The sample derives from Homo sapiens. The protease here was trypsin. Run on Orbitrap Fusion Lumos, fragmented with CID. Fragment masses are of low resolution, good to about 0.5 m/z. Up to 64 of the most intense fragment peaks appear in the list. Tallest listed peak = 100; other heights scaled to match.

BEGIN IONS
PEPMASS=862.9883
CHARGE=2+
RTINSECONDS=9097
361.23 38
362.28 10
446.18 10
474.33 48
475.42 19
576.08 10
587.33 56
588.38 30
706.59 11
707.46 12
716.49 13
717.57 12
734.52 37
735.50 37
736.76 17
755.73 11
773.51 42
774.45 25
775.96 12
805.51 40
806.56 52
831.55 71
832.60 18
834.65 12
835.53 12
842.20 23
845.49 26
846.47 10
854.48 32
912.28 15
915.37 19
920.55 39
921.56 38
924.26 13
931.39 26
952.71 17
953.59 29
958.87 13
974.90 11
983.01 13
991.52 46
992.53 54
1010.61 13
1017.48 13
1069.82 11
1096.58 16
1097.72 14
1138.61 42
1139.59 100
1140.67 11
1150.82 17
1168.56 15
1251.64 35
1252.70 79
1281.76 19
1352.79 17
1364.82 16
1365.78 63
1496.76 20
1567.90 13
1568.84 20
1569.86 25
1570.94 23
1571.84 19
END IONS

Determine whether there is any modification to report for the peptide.
Yes, it carries a TMT 6/10/11-plex tag on the N-terminus.

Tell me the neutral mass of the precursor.
Mass (neutral) 1723.962 Da, computed as (m/z − 1.00728) × 2.

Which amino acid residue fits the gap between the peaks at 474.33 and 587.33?
The spacing comes out at 113.00. That corresponds to leucine or isoleucine (L/I), residue mass 113.08.

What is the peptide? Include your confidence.
(tmt)-MILFAFGSALAQAR (0.99)

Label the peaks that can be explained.
  773.51 y(8)
  920.55 y(9)
  991.52 y(10)
  1138.61 y(11)
  1251.64 y(12)
  1364.82 y(13)
  361.23 b(1)
  474.33 b(2)
  587.33 b(3)
  734.52 b(4)
  805.51 b(5)
  952.71 b(6)
  1096.58 b(8)
  446.18 a(2)
  716.49 b(4)-H2O or y(7)
  854.48 precursor-H2O²⁺
  362.28 b(1) isotope
  475.42 b(2) isotope
  774.45 y(8) isotope
  1097.72 b(8) isotope

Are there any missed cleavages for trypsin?
Missed sites: 0.

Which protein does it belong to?
Large ribosomal subunit protein mL37 (MRPL37, Q9BZE1), residues 313 to 326.